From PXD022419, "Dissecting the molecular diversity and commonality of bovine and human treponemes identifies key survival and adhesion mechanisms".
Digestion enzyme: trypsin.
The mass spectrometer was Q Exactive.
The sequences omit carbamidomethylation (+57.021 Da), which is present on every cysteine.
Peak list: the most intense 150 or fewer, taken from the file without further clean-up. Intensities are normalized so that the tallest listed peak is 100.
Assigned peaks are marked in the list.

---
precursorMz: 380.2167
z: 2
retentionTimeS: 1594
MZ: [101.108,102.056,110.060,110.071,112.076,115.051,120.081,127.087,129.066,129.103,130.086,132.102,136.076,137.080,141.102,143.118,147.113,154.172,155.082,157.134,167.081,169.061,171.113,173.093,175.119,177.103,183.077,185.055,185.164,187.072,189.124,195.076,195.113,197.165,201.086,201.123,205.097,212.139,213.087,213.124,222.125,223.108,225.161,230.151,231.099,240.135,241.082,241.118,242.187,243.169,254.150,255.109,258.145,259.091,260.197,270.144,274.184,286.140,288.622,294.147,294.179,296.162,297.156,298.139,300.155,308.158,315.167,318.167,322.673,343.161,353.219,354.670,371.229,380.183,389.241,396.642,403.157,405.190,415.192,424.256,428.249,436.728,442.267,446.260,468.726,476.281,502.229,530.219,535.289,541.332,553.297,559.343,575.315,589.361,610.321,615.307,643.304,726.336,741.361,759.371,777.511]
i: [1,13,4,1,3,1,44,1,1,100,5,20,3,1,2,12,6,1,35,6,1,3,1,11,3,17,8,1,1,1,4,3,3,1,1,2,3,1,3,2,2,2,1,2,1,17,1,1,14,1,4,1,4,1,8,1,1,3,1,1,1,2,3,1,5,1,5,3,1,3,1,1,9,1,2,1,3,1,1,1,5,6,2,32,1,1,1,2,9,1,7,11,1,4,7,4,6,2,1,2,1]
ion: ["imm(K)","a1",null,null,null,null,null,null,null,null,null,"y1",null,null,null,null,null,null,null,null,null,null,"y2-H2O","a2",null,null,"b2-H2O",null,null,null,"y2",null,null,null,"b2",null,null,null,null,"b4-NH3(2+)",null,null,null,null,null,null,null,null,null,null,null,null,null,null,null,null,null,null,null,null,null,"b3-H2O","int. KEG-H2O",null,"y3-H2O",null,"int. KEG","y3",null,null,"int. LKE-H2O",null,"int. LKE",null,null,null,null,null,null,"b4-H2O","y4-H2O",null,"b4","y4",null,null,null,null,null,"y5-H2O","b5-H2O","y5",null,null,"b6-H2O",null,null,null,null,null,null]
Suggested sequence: EALKEGI, probability 99%
Calculated monoisotopic mass: 758.4174 Da
Mass error: +1.9 ppm
Explained intensity: 28%
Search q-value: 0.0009
Protein: Lipoprotein (TPE_2711, S6A292)
Residues: 211-217
Precursor neutral mass: 758.419 Da